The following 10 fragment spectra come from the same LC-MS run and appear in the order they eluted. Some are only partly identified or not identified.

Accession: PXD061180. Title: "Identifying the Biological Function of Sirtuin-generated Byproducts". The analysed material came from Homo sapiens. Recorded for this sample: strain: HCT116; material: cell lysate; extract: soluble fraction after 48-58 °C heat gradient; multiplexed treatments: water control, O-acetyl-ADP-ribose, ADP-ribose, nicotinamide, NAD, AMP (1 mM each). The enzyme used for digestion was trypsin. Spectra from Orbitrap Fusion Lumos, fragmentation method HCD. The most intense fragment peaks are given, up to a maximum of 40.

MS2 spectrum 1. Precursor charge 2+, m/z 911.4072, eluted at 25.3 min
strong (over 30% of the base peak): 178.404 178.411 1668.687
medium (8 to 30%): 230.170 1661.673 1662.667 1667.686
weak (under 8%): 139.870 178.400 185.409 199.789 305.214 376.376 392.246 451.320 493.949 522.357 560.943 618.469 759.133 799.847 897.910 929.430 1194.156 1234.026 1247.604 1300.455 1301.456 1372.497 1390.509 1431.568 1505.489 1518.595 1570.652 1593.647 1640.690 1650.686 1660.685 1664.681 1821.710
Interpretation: no peptide assigned

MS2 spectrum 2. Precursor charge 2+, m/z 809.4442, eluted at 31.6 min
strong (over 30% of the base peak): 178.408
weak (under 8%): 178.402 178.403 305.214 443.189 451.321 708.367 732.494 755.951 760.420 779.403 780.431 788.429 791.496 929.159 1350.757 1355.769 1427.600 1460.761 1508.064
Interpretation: unidentified

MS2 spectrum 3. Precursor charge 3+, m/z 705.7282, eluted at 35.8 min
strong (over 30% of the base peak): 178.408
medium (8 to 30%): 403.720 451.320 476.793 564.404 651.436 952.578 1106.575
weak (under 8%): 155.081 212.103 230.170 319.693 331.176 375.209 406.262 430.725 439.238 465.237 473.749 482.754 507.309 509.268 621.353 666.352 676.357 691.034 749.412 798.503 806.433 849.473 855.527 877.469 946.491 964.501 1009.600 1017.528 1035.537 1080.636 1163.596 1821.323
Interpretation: no confident match

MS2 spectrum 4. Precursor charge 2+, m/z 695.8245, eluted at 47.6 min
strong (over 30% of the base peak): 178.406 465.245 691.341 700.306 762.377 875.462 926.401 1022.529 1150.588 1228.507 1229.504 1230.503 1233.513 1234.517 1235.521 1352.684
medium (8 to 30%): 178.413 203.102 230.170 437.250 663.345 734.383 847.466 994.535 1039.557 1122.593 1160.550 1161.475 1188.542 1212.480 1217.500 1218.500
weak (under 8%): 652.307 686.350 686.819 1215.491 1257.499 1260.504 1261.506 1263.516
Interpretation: none found

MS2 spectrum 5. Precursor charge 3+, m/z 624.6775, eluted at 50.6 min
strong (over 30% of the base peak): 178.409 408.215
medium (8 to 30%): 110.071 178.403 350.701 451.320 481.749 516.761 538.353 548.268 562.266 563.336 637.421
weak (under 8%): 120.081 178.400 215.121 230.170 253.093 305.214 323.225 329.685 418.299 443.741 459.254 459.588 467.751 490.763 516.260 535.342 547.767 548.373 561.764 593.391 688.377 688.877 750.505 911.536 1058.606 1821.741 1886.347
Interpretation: none found

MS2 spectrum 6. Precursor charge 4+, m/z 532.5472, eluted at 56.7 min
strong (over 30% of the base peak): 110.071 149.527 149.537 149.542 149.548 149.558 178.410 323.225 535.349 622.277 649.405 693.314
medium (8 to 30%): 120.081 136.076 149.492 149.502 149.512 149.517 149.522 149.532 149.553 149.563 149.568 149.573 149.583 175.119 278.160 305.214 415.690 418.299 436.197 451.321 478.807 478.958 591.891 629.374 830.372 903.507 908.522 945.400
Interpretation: no reliable match

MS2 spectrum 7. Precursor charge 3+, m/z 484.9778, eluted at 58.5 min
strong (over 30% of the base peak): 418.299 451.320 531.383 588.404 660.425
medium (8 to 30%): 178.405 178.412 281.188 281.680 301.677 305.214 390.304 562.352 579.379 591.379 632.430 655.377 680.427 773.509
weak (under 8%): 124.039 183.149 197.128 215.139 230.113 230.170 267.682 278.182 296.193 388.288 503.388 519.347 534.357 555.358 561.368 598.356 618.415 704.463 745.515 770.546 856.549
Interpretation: [+304.2071]-LLELTQK[+304.2071]
Probability correct: 0.90
Ion assignments: 197.128 [int. LT-H2O] | 215.139 [int. LT] | 230.113 [int. TQ] | 281.680 [y(2)-NH3(2+)] | 305.214 [cleaved tag] | 390.304 [a(1)] | 418.299 [b(1)] | 451.320 [y(1)] | 503.388 [a(2)] | 531.383 [b(2)] | 561.368 [y(2)-H2O] | 562.352 [y(2)-NH3] | 579.379 [y(2)] | 632.430 [a(3)] | 660.425 [b(3)] | 680.427 [y(3)] | 745.515 [a(4)] | 773.509 [b(4)] | 856.549 [b(5)-H2O]

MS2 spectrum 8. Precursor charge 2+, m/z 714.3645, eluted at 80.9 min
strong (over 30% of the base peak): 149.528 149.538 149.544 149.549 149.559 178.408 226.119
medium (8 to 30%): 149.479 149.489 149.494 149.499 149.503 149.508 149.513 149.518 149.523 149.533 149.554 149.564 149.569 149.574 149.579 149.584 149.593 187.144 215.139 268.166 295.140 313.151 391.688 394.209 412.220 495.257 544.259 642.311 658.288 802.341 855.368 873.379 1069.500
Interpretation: none found

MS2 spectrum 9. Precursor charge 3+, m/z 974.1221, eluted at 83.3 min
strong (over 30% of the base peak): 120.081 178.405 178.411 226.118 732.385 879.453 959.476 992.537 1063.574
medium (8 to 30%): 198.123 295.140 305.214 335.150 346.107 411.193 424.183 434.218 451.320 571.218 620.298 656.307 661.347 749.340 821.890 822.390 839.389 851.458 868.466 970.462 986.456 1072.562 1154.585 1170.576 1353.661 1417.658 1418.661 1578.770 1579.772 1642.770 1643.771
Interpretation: none found

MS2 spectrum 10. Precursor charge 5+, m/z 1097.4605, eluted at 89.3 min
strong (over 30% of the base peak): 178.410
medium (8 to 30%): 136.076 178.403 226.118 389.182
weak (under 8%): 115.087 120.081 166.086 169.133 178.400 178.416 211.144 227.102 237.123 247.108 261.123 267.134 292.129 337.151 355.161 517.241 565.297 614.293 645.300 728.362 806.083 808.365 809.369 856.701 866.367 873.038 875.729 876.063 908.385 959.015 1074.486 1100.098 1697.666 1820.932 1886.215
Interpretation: unknown